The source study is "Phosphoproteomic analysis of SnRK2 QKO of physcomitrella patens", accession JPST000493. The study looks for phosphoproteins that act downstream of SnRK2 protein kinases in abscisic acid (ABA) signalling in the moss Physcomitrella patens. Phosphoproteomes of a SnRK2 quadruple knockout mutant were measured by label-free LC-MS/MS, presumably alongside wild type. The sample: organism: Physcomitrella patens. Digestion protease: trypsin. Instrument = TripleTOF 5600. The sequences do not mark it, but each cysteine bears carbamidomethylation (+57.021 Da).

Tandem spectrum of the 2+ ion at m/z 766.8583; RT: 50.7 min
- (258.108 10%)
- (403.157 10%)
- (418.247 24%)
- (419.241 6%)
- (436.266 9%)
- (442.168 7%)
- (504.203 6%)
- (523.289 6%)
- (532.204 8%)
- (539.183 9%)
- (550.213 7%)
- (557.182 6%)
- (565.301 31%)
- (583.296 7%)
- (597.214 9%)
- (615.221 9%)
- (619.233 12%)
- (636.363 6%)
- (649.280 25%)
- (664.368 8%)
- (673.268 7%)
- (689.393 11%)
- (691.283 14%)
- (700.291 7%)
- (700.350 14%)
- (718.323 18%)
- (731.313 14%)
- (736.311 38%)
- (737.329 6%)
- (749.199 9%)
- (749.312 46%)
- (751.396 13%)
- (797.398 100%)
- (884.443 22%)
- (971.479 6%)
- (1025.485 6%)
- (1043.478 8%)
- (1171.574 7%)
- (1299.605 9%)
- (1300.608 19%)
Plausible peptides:
  FTDADVSPPLQEVD (very likely)
PTMs: none | Molecular formula: C67H101N15O26 | Monoisotopic mass: 1531.7042 Da | Error: -1.4 ppm | Cleavages seen: 6 of 13 | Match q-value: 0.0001 | Order taken from the database: F1-D5, P9-Q11, V13-D14
Annotation:
| m/z | ion |
|---|---|
| 797.398 | y_7 |
| 736.311 | b_7 |
| 565.301 | internal PPLQE |
| 649.280 | b_6 |
| 884.443 | y_8 |
| 1300.608 | b_12 |
| 700.350 | y_6 |
| 258.108 | internal QE |
| 664.368 | internal PPLQEV |
| 532.204 | b_5-H2O |
| 550.213 | b_5 |
| 1171.574 | b_11 |
| 1025.485 | b_10-H2O |